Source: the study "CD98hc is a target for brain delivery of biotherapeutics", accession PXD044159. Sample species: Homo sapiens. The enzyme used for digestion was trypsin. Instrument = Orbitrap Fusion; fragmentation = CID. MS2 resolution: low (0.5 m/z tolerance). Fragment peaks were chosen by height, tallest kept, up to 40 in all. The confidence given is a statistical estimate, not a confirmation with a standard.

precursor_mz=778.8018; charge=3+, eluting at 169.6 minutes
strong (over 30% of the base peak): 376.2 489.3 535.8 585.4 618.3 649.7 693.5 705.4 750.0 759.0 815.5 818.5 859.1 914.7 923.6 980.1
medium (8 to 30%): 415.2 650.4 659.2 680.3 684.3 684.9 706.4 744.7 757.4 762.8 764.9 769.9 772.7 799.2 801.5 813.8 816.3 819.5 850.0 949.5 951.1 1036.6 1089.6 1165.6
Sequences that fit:
- (tmt)-K(tmt)LELQVESMLSEIK(tmt) (confidence 0.99)
Mods: a TMT 6/10/11-plex tag on the N-terminus, a TMT 6/10/11-plex tag on K1 and a TMT 6/10/11-plex tag on K14; Mass error: -0.5 ppm; Explained intensity: 78%; Bonds covered: 10 of 13; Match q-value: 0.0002; Source protein: Optineurin (OPTN, Q96CV9); Residues: 360-373; Precursor neutral mass: 2333.384 Da
Matched peaks:
- 376.2: y1+ +K(tmt)
- 489.3: y2+ +I
- 618.3: y3+ +E
- 705.4: y4+ +S
- 818.5: y5+ +L
- 949.5: y6+ +M
- 1036.6: y7+ +S
- 1165.6: y8+ +E
- 415.2: b3++ +(tmt)-K(tmt)LE
- 535.8: b5++ +LQ
- 585.4: b6++ +V
- 649.7: b7++ +E
- 693.5: b8++ +S
- 759.0: b9++ +M
- 815.5: b10++ +L
- 859.1: b11++ +S
- 923.6: b12++ +E
- 980.1: b13++ +I
- 750.0: b9-H2O++
- 850.0: b11-H2O++
- 801.5: a3+
- 706.4: y4+ isotope
- 819.5: y5+ isotope